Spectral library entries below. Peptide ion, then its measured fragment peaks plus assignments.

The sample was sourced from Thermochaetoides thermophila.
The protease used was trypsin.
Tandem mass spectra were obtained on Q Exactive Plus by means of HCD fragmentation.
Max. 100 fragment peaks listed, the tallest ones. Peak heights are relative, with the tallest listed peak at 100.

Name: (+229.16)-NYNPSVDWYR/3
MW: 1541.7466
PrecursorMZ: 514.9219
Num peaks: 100
107.049 5
136.075 17 immonium Y
139.086 3
143.118 4
157.097 8 int PS-CO
158.092 3 y1-NH3
159.091 8 immonium W
159.100 4
167.081 7 int PS-H2O
171.112 3
173.464 4
175.119 14 y1
185.071 2
185.092 5 int PS
230.170 12 tag ion
231.631 3
240.145 2
245.628 2
248.180 3
265.081 3
274.118 3 int DW-CO
278.113 2 int YN
288.652 7
302.113 4 int DW
307.178 6
311.162 5
316.217 5 a1
321.155 13 y2-NH3
328.699 8
337.178 4
338.181 10 y2
342.697 18
344.212 42 b1
371.689 5
376.275 25
378.215 26
380.694 3
385.686 8
394.200 3
394.691 2
399.187 3 int PSVD
413.734 9
433.297 3
461.724 7 y7^2+
470.255 6
479.281 20 a2
489.359 12
490.207 2
499.270 2
501.718 4
506.272 2
507.237 3 y3-NH3
507.275 58 b2
522.244 2
524.261 50 y3
524.303 11
545.376 2
546.380 50
548.324 3
576.297 18
586.863 2
593.324 17 a3
604.294 4 b3-NH3
613.349 5
617.417 42
620.315 4
621.318 100 b3
622.260 2 y4-NH3
639.288 52 y4
649.271 3
658.412 2
667.360 2
669.375 2
684.388 11
712.419 2
714.840 6
716.487 6
738.355 45 y5
755.423 20
760.381 2
777.410 2 a5
782.458 2
783.457 5
787.394 12 b5-H2O
787.517 2
788.383 9 b5-NH3
798.470 2
805.405 7 b5
807.377 3 y6-H2O
809.439 2
825.388 37 y6
826.462 36
835.373 7
876.475 3
904.427 7 y7-H2O
922.441 23 y7
925.531 2
991.504 3 a7
1019.503 2 b7
1047.450 2
Certainty: 99%

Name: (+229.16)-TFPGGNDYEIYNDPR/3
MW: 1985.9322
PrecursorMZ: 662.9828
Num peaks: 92
102.049 1
110.071 3
119.049 1
136.075 38 immonium Y
172.071 1 int GN
173.467 8
175.118 7 y1
197.128 2
213.159 1
215.138 1
230.076 2 int ND
230.169 7 tag ion
248.180 5
249.159 2
251.102 4 int DY-CO
254.161 1 y2-H2O
255.144 6 y2-NH3
265.118 2 int YE-CO
270.070 1
272.171 100 y2
278.113 1 int YN
279.096 1 int DY
287.098 2 int GND
288.172 1
293.112 4 int YE
303.222 1 a1
316.683 2
326.144 2 int PGGN
327.092 1
331.216 7 b1
343.253 1
345.193 1
370.171 1 y3-NH3
376.275 3
393.139 2 int NDY
397.890 1
397.920 1
408.139 1 int DYE
424.144 4
434.258 1
441.171 7 int PGGND
450.289 4 a2
451.216 2
456.337 2
459.728 6
460.274 2 b2-H2O
477.283 1
478.284 38 b2
501.240 4 y4
509.743 2
511.287 2
518.751 1
559.214 3
572.394 2
575.318 2
588.240 1
631.800 1
631.859 3
632.359 13 b4
638.361 1
647.275 1 y5-NH3
689.379 13 b5
729.417 1
729.921 2
775.428 1 a6
777.386 16 y6
803.424 8 b6
846.462 1
867.460 1
868.460 3
888.424 3 y7-H2O
889.415 1
901.425 2 b7-NH3
906.429 15 y7
917.445 2
918.449 51 b7
942.507 2
982.539 1
1053.516 1 a8
1064.480 1 b8-NH3
1069.495 3 y8
1081.514 5 b8
1165.529 1
1167.664 1
1168.662 2
1170.667 2
1182.561 4 a9
1184.528 1 y9
1193.531 2 b9-NH3
1210.552 12 b9
1323.629 1 b10
1931.302 2
Certainty: 99%

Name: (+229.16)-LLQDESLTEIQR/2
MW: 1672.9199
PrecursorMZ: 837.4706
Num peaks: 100
110.071 7
120.080 9
136.075 21
173.128 7
173.466 22
175.119 32 y1
176.159 9
185.092 8
212.102 10
213.086 9
229.100 8
230.170 100 tag ion
240.133 8
242.149 8
248.180 35
272.686 6
273.212 8
286.150 10 y2-NH3
301.206 24
315.259 17 a1
340.132 47
341.142 12
343.253 36 b1
358.142 40
372.243 21
376.275 69
386.202 7
411.204 6
416.260 13 y3
428.177 7
439.200 15
447.312 65
456.338 15 b2
472.306 7
489.358 19
500.303 22
518.313 19
525.229 9
544.365 27
546.380 15
576.818 7
584.396 10 b3
590.407 24
615.329 73
671.383 7
671.885 10
699.422 29 b4
703.490 15
706.411 22
744.373 11
759.429 7 y6
778.461 7
780.410 8
803.362 10
815.969 10
816.573 27
820.468 8
821.436 16
828.464 25 b5
828.966 35
846.468 15 y7
859.398 38
879.510 8
897.486 6 b6-H2O
901.497 7
915.499 19 b6
917.940 7
918.445 11
922.487 18
931.606 12
972.480 14
975.510 35 y8
1010.485 10
1023.532 22
1028.583 13 b7
1060.644 54
1085.573 13
1090.537 13 y9
1094.568 13
1129.649 10
1130.632 6
1175.673 24
1186.611 7
1208.615 12
1218.595 17 y10
1258.671 18 b9
1275.594 7
1279.646 9
1280.654 10
1299.703 9
1331.675 28 y11
1371.747 7 b10
1372.746 7 b10 isotope
1374.771 11
1444.760 7
1445.785 13
1499.800 10 b11
1515.790 7
1516.806 31
1517.815 47
Certainty: 90%

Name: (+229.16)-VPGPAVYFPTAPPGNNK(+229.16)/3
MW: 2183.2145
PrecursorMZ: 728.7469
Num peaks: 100
110.071 9
120.080 24 immonium F
136.075 33 immonium Y
141.102 3
155.081 2 int PG
173.466 12
175.118 4
181.097 15 int PT-H2O
199.107 3 int PT
204.134 4
226.118 3 int GPA
230.170 18 tag ion
248.180 20
252.134 9 int PGP
270.144 3 int PTA
283.143 4
290.686 5
301.243 4 a1
317.217 4
323.170 4 int PGPA
326.204 7
328.165 5
329.238 16 b1
365.237 3
371.207 3 y5-NH3^2+
375.738 14
376.274 16 y1
379.720 18 y5^2+
394.244 2
422.240 6 int PGPAV
427.744 4
428.247 80 y6^2+
442.321 3
457.269 5
458.280 3
473.327 5
483.312 5 b3
490.317 5 y2
491.303 4
493.648 2
493.981 3
498.230 3
507.315 4
509.773 10
520.302 3
557.307 3
562.813 3 y9^2+
585.302 8 int PGPAVY
590.371 4
604.363 4 y3
619.357 2
620.402 3
647.662 4
651.402 29 b5
661.381 11 y4
664.350 6
671.339 3
687.392 4
695.020 3
700.381 2
701.370 4
704.378 3
722.476 4 a6
732.371 7
750.470 58 b6
758.435 39 y5
763.419 5
794.465 3
811.482 2
816.434 3
818.831 2
821.447 5
822.453 5
837.469 3
838.463 7 y6-NH3
854.487 5
855.487 100 y6
885.541 4 a7
891.480 3
892.192 2
912.535 3
913.446 3
913.533 46 b7
921.485 2
926.526 6 y7
970.989 2
1006.511 3
1018.539 3
1024.549 2
1027.574 4 y8
1032.608 6 a8
1037.551 2
1039.601 4
1042.028 4
1060.602 33 b8
1063.525 5
1124.625 22 y9
1138.667 3
1258.707 3 b10
1329.740 4 b11
Certainty: 99%